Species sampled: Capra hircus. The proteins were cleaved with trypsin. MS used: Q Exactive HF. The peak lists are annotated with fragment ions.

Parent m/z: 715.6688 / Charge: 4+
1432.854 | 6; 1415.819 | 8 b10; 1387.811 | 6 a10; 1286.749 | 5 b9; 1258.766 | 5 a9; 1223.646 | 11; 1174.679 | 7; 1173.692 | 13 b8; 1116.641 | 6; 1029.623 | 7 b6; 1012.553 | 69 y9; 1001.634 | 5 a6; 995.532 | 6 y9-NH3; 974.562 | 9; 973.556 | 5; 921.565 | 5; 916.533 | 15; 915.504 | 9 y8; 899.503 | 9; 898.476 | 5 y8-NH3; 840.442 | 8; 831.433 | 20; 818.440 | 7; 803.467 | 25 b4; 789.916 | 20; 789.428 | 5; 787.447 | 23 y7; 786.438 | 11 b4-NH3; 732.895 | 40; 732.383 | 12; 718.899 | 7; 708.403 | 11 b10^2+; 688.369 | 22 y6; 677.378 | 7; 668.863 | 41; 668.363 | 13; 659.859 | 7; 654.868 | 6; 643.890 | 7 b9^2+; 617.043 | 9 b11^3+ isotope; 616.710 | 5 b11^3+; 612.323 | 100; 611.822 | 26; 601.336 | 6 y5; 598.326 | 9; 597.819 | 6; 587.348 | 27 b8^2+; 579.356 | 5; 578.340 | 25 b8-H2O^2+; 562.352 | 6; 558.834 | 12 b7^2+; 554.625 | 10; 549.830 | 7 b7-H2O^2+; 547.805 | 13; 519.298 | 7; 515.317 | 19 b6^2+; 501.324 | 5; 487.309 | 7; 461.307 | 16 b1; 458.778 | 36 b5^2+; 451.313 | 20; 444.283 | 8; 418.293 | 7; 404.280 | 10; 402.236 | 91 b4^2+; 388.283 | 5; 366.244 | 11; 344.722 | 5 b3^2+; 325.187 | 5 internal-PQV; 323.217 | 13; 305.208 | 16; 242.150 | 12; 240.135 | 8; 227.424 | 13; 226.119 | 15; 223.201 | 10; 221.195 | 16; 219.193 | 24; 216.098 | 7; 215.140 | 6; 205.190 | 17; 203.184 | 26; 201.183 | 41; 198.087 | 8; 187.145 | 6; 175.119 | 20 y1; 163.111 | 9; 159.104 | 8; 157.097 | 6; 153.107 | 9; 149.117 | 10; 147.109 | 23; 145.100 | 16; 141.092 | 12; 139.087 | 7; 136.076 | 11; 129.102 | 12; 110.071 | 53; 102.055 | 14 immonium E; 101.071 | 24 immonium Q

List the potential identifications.
(itraq8)-RVQDILSGIEK(itraq8)PQVSNIQAR 0.99

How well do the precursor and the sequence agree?
The computed m/z is 715.6711; the error is therefore -3.2 ppm.

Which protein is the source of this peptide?
Fibronectin type III domain-containing protein 3B (FNDC3B, A0A452FV79), residues 274 to 293; number of other genes with the same peptide: 4.

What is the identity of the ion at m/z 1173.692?
The signal at m/z 1173.692 is annotated b8: the first 8 residues (RVQDILSG), charge 1+.